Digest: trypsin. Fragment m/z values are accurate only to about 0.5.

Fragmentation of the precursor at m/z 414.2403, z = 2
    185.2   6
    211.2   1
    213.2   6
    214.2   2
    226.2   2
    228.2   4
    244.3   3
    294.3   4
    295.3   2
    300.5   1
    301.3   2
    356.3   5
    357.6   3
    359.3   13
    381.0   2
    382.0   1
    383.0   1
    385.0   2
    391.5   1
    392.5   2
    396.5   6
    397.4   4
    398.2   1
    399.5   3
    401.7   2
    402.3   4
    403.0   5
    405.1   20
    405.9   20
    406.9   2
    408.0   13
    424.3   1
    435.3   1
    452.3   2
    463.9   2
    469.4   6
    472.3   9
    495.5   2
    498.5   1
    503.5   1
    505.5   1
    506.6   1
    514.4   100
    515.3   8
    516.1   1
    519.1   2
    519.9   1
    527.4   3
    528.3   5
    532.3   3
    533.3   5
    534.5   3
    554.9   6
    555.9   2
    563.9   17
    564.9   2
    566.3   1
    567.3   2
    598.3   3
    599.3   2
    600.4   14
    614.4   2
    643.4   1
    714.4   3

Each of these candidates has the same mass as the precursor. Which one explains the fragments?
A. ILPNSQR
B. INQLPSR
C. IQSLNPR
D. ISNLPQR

The answer is B, INQLPSR. How many b and y ions does each candidate match? 3 for A, 10 for B, 3 for C and 2 for D.

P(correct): 95%
What each peak is: b2 228.2; y2-H2O 244.3; b3 356.3; y3 359.3; prec-H2O(2+) 405.1; b4 469.4; y4 472.3; y5 600.4; y6 714.4